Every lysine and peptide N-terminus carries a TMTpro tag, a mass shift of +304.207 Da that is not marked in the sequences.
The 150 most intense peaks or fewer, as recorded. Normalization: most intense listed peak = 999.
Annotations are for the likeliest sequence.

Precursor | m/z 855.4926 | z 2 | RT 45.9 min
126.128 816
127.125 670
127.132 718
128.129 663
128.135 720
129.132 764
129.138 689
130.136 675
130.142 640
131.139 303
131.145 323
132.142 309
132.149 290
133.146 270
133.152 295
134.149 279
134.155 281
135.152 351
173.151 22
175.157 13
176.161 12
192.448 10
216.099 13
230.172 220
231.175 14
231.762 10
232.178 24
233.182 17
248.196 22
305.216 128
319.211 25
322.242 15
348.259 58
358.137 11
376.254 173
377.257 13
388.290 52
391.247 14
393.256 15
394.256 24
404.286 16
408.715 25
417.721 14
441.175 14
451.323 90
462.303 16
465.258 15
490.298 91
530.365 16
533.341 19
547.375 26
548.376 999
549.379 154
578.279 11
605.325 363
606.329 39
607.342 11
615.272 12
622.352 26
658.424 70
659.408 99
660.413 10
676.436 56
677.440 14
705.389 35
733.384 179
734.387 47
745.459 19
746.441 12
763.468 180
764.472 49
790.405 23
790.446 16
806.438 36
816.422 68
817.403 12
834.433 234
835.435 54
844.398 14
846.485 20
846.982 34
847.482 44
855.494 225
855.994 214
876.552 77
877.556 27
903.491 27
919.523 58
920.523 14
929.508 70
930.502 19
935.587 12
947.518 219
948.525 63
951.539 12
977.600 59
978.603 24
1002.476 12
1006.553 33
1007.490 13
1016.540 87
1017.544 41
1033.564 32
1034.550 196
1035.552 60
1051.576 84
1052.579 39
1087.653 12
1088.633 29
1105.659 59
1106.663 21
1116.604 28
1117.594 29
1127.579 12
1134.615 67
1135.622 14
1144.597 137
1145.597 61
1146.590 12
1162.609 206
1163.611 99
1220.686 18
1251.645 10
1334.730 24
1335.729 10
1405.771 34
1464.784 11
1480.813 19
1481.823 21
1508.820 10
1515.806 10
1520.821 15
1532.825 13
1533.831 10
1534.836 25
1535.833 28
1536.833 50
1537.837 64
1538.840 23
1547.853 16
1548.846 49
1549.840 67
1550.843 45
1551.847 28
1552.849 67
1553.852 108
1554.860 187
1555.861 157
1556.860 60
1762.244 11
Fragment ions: y1 (451.323), y2 (548.376), y3 (676.436), y4 (763.468), y5 (876.552), y6 (977.600), y7 (1105.659), y8 (1220.686), y9 (1334.730), b1 (376.254), b2 (490.298), b3 (605.325), b4 (733.384), b5 (834.433), b6 (947.518), b7 (1034.550), b8 (1162.609), y2-H2O (530.365), y3-H2O (658.424), y3-NH3 (659.408), y4-H2O (745.459), y4-NH3 (746.441), y7-H2O (1087.653), y7-NH3 (1088.633), b5-H2O (816.422), b5-NH3 (817.403), b6-H2O (929.508), b7-H2O (1016.540), b8-H2O (1144.597), a1 (348.259), a2 (462.303), a4 (705.389), a5 (806.438), a6 (919.523), a7 (1006.553), a8 (1134.615), precursor-H2O++ (846.485), precursor-NH3++ (846.982), precursor++ (855.494), SQ internal (216.099), NDQ internal (358.137), whole tag (305.216), reporter (126.128), reporter (127.125), reporter (127.132), reporter (128.129), reporter (128.135), reporter (129.132), reporter (129.138), reporter (130.136), reporter (130.142), reporter (131.139), reporter (131.145), reporter (132.142), reporter (132.149), reporter (133.146), reporter (133.152), reporter (134.149), reporter (134.155), reporter (135.152), b1 M+1 (377.257), y2 M+1 (549.379), b3 M+1 (606.329), y3-NH3 M+1 (660.413), y3 M+1 (677.440), b4 M+1 (734.387), y4 M+1 (764.472), b5 M+1 (835.435), precursor-NH3++ M+1 (847.482), precursor++ M+1 (855.994), y5 M+1 (877.556), a6 M+1 (920.523), b6 M+1 (948.525), y6 M+1 (978.603), b7-H2O M+1 (1017.544), b7 M+1 (1035.552), y7 M+1 (1106.663), a8 M+1 (1135.622), b8-H2O M+1 (1145.597), b8-H2O M+2 (1146.590), b8 M+1 (1163.611), y9 M+1 (1335.729)
Peptide: ANDQTLSQPK [high]
PTMs: only the fixed ones
Formula: C61[13C]14H126N16[15N]4O24
Theoretical neutral mass: 1708.9605 Da
Explained intensity: 87%
Backbone bonds with an ion: 9 of 9
Source protein: Histamine H1 receptor (Hrh1, P70174)
Location: 322-331
Taxon: Mus musculus
Order taken from the database: none

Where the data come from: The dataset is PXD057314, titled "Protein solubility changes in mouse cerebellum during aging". The specimen is from Mus musculus. Experimental condition: run type: fraction series; material: cerebellum; fraction: 64. enzyme=trypsin. Recorded with HCD fragmentation (instrument: Orbitrap Exploris 480).